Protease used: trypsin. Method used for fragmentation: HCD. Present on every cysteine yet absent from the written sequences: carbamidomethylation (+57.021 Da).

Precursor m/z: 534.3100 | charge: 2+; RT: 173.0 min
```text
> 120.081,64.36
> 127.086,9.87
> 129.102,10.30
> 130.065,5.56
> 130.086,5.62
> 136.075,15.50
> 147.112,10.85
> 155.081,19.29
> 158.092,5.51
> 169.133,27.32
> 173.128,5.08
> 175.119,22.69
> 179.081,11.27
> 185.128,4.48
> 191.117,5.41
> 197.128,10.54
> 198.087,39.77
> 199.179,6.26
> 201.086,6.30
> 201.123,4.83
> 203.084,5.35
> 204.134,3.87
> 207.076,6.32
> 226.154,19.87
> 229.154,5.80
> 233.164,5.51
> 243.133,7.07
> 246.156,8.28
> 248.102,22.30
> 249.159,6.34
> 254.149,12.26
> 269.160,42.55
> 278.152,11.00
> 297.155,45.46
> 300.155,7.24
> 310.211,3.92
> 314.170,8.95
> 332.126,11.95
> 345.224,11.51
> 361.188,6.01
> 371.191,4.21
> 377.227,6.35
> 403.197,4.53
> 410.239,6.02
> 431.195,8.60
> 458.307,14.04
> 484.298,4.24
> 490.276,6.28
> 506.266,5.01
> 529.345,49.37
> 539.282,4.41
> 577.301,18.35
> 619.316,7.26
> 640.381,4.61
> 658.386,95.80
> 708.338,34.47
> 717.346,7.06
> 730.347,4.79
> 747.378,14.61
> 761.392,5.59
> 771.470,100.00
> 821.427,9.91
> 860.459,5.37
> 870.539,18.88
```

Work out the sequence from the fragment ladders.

In neutral form, the 2+ precursor at m/z 534.3100 has a mass of 1066.605 Da.

Beginning at water plus a proton (19.018), read the y ions from the C-terminus:
y1 175.119: +156.101 = R
y2 246.156: +71.037 = A
y3 345.224: +99.068 = V
y4 458.307: +113.083 = L/I
y5 529.345: +71.038 = A
y6 658.386: +129.041 = E
y7 771.470: +113.084 = L/I
y8 870.539: +99.069 = V
Interval from the last y ion to the full peptide (MH+): 197.07 = an open gap

From a start of one proton (1.007), the b ions read from the N-terminal end:
b? 198.087: +197.080 = an open gap
b? 297.155: +99.068 = V
b? 410.239: +113.084 = L/I
b? 539.282: +129.043 = E

Partial sequence: [197.080 Da]VLEALVAR. L = Leu or Ile.

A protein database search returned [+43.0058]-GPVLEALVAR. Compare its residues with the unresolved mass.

[+43.0058]-GP accounts for the 197.080 gap (calc. 197.080).
Calculated mass 1066.613 Da; observed 1066.605 Da.

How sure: 99%
Peak assignments: 158.09 = y1-NH3, 169.13 = int(PV-CO), 175.12 = y1, 185.13 = int(AL), 197.13 = int(PV), 198.09 = b2, 201.09 = int(EA), 243.13 = int(LE), 246.16 = y2, 269.16 = a3, 297.16 = b3, 310.21 = int(PVL), 314.17 = int(LEA), 345.22 = y3, 410.24 = b4, 458.31 = y4, 484.30 = y9(2+), 529.35 = y5, 539.28 = b5, 640.38 = y6-H2O, 658.39 = y6, 771.47 = y7, 870.54 = y8